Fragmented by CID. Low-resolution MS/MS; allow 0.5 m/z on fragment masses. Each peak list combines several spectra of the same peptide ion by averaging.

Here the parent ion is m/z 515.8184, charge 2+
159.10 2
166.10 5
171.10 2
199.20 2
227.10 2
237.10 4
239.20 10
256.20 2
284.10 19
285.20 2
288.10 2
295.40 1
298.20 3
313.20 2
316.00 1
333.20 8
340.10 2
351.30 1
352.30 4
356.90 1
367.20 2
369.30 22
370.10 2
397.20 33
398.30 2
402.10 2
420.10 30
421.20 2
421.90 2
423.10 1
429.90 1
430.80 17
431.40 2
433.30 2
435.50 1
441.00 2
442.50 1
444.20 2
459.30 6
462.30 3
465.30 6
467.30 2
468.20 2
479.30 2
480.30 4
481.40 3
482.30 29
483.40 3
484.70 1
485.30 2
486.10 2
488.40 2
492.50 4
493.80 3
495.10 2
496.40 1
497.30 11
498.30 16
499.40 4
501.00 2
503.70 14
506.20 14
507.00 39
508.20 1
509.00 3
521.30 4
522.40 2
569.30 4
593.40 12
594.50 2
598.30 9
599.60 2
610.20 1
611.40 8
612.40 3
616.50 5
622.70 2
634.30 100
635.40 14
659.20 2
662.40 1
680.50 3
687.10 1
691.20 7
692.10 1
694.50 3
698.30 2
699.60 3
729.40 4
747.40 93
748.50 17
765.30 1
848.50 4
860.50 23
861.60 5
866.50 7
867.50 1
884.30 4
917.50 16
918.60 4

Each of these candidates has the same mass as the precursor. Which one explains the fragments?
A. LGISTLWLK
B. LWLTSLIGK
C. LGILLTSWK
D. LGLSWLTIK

LGILLTSWK, listed as C. Match counts for b and y ions: 8 for A, 4 for B, 15 for C and 8 for D.

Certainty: 0.99
Fragment annotation: 333.20 y2; 420.10 y3; 521.30 y4; 634.30 y5; 747.40 y6; 860.50 y7; 430.80 y7²⁺; 917.50 y8; 171.10 b2; 284.10 b3; 397.20 b4; 611.40 b6; 729.40 y6-H2O; 593.40 b6-H2O; 866.50 b8-H2O; 256.20 a3; 482.30 a5; 507.00 p-H2O²⁺; 398.30 b4+i; 421.20 y3+i; 594.50 b6-H2O+i; 612.40 b6+i; 635.40 y5+i; 748.50 y6+i; 861.60 y7+i; 867.50 b8-H2O+i; 918.60 y8+i